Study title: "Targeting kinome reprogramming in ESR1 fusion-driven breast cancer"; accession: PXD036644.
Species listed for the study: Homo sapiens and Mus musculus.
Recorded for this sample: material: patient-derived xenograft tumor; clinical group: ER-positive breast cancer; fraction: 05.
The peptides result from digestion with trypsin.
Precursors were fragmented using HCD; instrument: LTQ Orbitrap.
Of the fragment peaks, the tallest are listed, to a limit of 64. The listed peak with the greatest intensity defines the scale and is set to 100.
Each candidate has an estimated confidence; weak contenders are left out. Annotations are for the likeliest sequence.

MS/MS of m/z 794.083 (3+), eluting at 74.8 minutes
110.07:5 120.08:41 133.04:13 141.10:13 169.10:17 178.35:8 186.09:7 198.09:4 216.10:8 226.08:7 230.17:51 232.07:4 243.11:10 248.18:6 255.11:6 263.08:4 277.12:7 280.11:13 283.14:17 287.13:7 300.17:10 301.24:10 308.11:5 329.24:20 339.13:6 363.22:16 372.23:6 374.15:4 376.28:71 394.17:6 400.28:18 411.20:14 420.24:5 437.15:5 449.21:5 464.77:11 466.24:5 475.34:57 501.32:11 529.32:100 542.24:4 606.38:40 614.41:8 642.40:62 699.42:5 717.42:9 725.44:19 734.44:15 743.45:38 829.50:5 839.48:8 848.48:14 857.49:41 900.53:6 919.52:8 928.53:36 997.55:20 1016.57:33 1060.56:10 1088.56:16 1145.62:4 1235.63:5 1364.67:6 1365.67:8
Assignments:
| m/z | ion |
|---|---|
| 376.28 | y1+ |
| 475.34 | y2+ |
| 606.38 | y3+ |
| 734.44 | y4+ |
| 848.48 | y5+ |
| 919.52 | y6+ |
| 1016.57 | y7+ |
| 1145.62 | y8+ |
| 329.24 | b1+ |
| 400.28 | b2+ |
| 529.32 | b3+ |
| 642.40 | b4+ |
| 743.45 | b5+ |
| 857.49 | b6+ |
| 928.53 | b7+ |
| 1088.56 | b8+ |
| 1235.63 | b9+ |
| 1364.67 | b10+ |
| 717.42 | y4-NH3+ |
| 725.44 | b5-H2O+ |
| 839.48 | b6-H2O+ |
| 301.24 | a1+ |
| 501.32 | a3+ |
| 614.41 | a4+ |
| 829.50 | a6+ |
| 900.53 | a7+ |
| 1060.56 | a8+ |
| 141.10 | int(PA-CO) |
| 169.10 | int(PA) |
| 186.09 | int(NA) |
| 198.09 | int(TN-H2O) |
| 216.10 | int(TN) |
| 232.07 | int(AC[Carbamidomethyl]) |
| 243.11 | int(NQ) |
| 277.12 | int(FE) |
| 280.11 | int(C[Carbamidomethyl]F-CO) |
| 283.14 | int(PAN) |
| 287.13 | int(TNA) |
| 308.11 | int(C[Carbamidomethyl]F) |
| 374.15 | int(NQM) |
| 411.20 | int(PANQ) |
| 437.15 | int(C[Carbamidomethyl]FE) |
| 542.24 | int(PANQM) |
| 120.08 | imm F |
| 133.04 | imm C(cam) |
| 230.17 | tag ion |
| 1365.67 | b10+ iso1 |
Hits:
* [TMT6plex]-VAEITNAC[Carbamidomethyl]FEPANQMVK[TMT6plex] 99%
PTMs: a TMT 6/10/11-plex tag on the N-terminus, carbamidomethylation on C8 and a TMT 6/10/11-plex tag on K17
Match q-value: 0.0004
Termini: one end was not made by the enzyme